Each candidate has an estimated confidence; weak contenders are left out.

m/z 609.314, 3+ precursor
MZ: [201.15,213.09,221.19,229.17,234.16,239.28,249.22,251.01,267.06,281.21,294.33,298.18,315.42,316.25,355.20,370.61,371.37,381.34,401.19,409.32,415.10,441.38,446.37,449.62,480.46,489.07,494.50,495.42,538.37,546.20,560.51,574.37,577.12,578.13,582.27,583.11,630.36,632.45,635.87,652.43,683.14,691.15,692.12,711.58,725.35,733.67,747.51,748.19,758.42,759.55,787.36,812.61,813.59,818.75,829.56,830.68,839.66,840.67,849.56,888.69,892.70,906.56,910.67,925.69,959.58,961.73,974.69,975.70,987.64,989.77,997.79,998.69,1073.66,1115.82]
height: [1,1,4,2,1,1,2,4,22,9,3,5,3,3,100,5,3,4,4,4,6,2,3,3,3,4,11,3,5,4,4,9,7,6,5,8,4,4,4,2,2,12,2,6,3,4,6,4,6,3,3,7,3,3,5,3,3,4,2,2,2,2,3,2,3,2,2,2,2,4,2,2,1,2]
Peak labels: y3 +LWK (446.37), y4 +Q (574.37), y5 +H (711.58), y6 +Q (839.66), y7 +A (910.67), b5 (630.36), b6 +Q (758.42), b7 +A (829.56), b9 +SA (987.64), b9++ (494.50), b12++ +QHQ (691.15), b13++ +L (747.51), b14++ +W (840.67), b6 isotope (759.55), b7 isotope (830.68)
Peptide call: [Carbamidomethyl]-IRDTSQASAQHQLWK
Estimated confidence: 40%
Not ruled out: IRD[Carbamidomethyl]TSQASAQHQLWK (prob. 25%); none of these (prob. 35%)
These differ only in where the modification sits.
Observed mass: 1824.920 Da

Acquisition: Sample source (organism): Homo sapiens. Experimental condition: strain: MDA-MB-231; material: cells; extract: avidin pulldown of biotinylated proteins. The proteins underwent trypsin digestion. The instrument used was LTQ Orbitrap Velos. Low-resolution MS/MS; allow 0.5 m/z on fragment masses.